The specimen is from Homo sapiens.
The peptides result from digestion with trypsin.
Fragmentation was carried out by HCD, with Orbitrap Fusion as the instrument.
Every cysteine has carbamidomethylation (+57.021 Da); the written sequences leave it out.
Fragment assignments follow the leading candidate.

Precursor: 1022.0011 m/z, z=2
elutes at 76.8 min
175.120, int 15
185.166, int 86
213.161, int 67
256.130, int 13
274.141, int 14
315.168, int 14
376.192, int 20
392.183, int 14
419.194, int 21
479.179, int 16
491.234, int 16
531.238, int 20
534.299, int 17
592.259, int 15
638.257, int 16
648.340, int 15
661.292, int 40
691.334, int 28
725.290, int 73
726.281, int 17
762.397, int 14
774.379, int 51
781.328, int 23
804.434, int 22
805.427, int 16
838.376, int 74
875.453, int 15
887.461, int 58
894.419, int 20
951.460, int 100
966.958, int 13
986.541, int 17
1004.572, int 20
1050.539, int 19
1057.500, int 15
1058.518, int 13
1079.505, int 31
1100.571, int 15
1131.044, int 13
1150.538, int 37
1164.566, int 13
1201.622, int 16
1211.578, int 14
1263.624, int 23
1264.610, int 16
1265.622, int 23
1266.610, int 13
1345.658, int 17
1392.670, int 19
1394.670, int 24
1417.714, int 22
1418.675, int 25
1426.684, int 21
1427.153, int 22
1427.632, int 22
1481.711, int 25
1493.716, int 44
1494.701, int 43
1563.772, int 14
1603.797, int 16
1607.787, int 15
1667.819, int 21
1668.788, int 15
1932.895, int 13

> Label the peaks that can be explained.
531.24 (y4+) | 781.33 (y6+) | 894.42 (y7+) | 1079.51 (y9+) | 1150.54 (y10+) | 1263.62 (y11+) | 1392.67 (y12+) | 1493.72 (y13+) | 274.14 (b3+) | 256.13 (b3-H2O+) | 419.19 (b4-H2O+) | 875.45 (b8-H2O+)

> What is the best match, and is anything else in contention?
TATYITELANALSYCHSK 0.99
Likely co-fragmented peptide: VLYDAEISQIHQSVTDTNVILSM[Oxidation]DNSR, charge 3, m/z 1022.17; its peaks: 175.12 (y1+) | 213.16 (b2+) | 638.26 (y5+) | 691.33 (b6+) | 725.29 (y6+) | 838.38 (y7+) | 951.46 (y8+) | 1050.54 (y9+) | 1265.62 (y11+)